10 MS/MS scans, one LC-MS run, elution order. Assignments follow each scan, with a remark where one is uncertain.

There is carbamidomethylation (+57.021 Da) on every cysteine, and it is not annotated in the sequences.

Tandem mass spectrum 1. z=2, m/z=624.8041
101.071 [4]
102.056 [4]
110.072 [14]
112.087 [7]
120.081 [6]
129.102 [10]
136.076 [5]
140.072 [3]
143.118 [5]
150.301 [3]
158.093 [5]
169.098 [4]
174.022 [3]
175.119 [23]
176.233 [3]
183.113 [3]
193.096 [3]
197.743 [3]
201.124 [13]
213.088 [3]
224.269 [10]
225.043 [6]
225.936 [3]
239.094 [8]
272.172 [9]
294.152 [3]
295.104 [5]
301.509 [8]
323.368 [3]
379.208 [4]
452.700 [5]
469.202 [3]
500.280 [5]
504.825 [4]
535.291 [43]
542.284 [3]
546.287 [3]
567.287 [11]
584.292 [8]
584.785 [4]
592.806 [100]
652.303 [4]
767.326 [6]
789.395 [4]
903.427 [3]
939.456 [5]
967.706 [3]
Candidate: unassigned

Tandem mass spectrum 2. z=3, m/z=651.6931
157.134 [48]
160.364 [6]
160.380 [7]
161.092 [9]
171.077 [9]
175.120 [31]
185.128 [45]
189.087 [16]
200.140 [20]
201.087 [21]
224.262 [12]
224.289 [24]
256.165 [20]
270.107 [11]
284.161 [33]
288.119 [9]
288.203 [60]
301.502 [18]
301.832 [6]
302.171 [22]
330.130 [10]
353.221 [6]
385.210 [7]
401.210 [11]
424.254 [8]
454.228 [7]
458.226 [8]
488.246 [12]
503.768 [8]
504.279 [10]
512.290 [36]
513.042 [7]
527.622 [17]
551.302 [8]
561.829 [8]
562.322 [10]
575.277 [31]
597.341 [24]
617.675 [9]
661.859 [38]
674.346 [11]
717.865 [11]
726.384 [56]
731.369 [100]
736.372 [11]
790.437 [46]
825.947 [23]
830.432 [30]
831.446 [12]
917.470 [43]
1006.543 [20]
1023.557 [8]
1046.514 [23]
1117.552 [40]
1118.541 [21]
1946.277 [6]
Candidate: unassigned
Seems to contain ions of: AIAESVGVSSPER [z=2] - 175.120 -> y1; 185.128 -> b2; 256.165 -> b3; 385.210 -> b4; 488.246 -> y4; 575.277 -> y5; 674.346 -> y6; 731.369 -> y7; 830.432 -> y8; 917.470 -> y9; 1046.514 -> y10; 1117.552 -> y11

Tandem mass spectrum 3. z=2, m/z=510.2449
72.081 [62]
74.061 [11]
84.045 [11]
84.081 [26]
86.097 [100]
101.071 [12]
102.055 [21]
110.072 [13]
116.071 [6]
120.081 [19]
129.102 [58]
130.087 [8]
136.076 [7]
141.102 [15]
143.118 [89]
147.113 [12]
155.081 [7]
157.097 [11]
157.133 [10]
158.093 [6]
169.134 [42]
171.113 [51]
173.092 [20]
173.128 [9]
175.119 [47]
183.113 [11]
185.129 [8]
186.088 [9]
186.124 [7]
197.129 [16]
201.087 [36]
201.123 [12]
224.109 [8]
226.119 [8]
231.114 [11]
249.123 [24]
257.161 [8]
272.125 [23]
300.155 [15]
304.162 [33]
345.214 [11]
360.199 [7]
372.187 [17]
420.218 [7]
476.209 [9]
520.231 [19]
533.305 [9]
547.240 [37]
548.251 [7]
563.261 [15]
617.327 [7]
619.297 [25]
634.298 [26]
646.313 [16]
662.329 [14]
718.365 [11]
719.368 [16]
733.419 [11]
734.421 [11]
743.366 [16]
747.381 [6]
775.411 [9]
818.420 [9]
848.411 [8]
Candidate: EFPVAGDER (strong, 95%)
Chemical formula: C44H66N12O16 | Protein's organism: Streptomyces peucetius
Assigned peaks: 72.081 -> imm(V); 84.045 -> imm(E-H2O); 102.055 -> a1; 120.081 -> imm(F); 158.093 -> y1-NH3; 175.119 -> y1; 249.123 -> a2; 304.162 -> y2; 372.187 -> y7++; 476.209 -> y4; 547.240 -> y5; 646.313 -> y6; 743.366 -> y7

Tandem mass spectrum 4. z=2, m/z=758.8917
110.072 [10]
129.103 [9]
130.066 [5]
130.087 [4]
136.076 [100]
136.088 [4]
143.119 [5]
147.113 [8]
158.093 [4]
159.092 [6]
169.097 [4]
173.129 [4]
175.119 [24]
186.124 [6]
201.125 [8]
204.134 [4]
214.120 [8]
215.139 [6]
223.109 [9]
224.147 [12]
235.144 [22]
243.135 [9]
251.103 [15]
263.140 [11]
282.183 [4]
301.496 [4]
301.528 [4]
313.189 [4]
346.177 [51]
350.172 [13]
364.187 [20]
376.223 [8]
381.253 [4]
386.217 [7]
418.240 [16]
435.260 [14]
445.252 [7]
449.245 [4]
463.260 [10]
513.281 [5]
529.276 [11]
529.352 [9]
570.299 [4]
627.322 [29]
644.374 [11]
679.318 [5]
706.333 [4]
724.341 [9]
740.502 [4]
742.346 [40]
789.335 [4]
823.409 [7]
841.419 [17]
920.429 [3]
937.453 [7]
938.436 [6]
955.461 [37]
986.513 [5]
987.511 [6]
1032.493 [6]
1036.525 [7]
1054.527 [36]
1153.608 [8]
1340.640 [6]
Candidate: not identified

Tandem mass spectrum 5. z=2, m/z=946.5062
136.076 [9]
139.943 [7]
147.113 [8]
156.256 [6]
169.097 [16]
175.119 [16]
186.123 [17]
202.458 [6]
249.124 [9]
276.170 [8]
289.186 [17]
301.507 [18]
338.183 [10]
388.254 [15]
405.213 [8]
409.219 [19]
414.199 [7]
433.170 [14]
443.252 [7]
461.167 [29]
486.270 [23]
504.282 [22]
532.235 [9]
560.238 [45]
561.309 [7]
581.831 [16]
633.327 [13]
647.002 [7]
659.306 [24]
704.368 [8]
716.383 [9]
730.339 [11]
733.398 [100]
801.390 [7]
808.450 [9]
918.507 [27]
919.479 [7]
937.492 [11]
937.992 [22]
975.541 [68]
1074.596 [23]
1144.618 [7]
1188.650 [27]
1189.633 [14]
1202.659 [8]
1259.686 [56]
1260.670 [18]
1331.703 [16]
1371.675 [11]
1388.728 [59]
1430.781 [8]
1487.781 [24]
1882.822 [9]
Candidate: HINRLRPGDTVEVETR (weak, 40%) or another sequence or form (weak, 60%)
Assigned peaks: 175.119 -> y1; 276.170 -> y2; 405.213 -> y3; 486.270 -> y4-H2O; 504.282 -> y4; 633.327 -> y5; 937.492 -> precursor-H2O++; 937.992 -> precursor-NH3++; 1259.686 -> b11; 1388.728 -> b12; 1487.781 -> b13

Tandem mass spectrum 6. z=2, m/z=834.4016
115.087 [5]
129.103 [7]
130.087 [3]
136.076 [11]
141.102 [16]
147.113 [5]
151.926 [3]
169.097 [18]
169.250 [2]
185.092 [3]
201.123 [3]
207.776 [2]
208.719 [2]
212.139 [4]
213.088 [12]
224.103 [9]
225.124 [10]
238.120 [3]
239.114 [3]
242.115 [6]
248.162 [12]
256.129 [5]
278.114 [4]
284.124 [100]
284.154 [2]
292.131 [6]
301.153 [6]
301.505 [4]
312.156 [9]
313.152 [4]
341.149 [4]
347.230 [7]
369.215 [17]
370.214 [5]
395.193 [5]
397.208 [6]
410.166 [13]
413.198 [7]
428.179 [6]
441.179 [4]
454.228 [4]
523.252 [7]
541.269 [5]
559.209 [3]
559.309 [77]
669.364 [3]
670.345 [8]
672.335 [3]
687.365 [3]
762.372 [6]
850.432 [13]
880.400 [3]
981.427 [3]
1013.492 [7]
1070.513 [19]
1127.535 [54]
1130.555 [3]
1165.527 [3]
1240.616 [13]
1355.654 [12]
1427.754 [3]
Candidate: unassigned

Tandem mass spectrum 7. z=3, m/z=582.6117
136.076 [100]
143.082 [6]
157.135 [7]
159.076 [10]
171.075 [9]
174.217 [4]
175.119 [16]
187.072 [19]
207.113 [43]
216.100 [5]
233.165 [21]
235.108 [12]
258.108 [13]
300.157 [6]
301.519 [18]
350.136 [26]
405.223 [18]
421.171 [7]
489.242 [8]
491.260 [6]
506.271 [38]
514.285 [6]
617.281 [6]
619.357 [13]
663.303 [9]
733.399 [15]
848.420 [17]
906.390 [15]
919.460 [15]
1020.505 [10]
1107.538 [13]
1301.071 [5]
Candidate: not identified

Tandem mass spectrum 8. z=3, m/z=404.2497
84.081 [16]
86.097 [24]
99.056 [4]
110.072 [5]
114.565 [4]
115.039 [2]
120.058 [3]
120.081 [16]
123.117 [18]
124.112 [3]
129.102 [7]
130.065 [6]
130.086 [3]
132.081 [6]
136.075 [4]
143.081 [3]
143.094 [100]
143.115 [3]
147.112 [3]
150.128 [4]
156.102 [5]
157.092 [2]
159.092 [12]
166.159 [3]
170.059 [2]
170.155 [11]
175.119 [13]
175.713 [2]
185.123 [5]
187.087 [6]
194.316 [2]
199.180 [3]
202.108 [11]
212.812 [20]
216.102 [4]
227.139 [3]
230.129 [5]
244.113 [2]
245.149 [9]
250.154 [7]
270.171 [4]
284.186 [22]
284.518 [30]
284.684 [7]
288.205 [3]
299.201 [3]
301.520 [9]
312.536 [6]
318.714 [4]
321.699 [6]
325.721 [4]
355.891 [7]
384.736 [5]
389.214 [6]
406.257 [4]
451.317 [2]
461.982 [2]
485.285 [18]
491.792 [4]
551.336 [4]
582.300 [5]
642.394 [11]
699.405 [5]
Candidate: no confident match

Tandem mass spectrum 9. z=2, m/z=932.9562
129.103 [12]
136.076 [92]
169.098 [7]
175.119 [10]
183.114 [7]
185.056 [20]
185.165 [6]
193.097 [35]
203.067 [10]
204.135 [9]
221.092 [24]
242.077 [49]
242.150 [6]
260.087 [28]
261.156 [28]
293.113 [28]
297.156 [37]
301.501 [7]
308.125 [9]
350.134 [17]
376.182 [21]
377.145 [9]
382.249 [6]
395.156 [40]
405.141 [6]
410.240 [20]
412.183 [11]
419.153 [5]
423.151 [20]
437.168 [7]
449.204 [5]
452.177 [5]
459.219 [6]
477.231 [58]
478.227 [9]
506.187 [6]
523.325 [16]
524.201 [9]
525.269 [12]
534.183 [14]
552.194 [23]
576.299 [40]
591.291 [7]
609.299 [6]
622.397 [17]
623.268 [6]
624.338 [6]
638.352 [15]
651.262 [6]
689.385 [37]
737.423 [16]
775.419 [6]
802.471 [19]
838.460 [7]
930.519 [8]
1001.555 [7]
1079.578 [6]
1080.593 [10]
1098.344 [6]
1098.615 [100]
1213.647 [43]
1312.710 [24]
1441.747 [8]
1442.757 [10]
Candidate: no peptide assigned

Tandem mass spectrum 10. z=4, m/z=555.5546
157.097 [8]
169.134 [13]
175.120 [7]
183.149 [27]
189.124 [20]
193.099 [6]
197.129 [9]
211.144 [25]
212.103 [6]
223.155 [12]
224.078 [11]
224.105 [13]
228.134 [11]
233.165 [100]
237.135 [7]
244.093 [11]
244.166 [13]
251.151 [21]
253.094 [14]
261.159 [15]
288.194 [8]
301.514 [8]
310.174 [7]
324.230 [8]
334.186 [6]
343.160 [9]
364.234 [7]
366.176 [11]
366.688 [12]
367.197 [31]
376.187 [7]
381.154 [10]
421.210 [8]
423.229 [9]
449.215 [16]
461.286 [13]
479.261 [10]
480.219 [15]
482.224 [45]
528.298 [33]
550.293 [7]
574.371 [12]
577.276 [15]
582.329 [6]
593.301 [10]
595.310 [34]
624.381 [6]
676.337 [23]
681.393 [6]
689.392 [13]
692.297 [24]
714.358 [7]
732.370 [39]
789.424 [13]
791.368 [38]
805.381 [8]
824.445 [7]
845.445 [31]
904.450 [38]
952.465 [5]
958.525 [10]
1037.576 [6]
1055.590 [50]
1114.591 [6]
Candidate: unassigned

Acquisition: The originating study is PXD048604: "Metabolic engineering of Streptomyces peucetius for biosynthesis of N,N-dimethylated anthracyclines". The sample was obtained from Streptomyces peucetius subsp. caesius. The digesting enzyme was trypsin. Tandem mass spectra were obtained on Q Exactive HF by means of HCD fragmentation.